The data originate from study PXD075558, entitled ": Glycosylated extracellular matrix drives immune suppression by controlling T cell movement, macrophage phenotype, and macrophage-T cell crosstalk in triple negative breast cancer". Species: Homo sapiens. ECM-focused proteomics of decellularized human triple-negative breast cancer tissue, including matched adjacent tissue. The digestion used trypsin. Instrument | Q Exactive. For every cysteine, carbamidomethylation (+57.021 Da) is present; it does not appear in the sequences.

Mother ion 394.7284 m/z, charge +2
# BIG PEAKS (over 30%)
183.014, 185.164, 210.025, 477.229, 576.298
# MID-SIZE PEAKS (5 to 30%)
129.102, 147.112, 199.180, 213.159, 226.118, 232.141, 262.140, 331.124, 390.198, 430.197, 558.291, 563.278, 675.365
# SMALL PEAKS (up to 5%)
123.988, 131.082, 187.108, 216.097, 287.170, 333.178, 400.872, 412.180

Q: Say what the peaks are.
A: 147.112 y1 +K; 262.140 y2 +D; 333.178 y3 +A; 390.198 y4 +G; 477.229 y5 +S; 576.298 y6 +V; 675.365 y7 +V; 213.159 b2 +LV; 129.102 y1-H2O; 558.291 y6-H2O; 185.164 a2; 187.108 int VS; 216.097 int SGA; 331.124 int SGAD

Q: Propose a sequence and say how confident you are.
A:
- LVVSGADK 99%

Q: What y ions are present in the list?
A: y1, y2, y3, y4, y5, y6 and y7.

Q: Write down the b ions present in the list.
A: b2.

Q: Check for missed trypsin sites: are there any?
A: No.

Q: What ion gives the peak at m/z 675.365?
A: The ion at m/z 675.365 is y7, corresponding to the last 7 residues (VVSGADK), charge 1+.